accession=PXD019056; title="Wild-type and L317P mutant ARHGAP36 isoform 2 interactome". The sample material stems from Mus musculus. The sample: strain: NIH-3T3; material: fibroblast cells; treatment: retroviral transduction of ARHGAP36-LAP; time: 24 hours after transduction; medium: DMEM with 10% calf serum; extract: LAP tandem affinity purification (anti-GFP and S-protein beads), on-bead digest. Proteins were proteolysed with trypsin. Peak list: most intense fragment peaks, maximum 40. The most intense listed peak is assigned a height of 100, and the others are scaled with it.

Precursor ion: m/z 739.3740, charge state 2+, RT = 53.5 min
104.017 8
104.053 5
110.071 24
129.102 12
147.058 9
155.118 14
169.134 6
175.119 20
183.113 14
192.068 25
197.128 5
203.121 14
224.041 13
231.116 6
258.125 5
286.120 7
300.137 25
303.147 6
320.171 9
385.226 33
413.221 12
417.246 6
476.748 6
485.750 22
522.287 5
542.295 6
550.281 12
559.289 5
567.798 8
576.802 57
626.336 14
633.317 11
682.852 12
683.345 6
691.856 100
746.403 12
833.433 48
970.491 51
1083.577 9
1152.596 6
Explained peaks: 175.119 is y(1), 417.246 is y(3), 197.128 is b(2)-H2O, 110.071 is immonium H
Best hit: TLADHHKEELER
How sure: 60%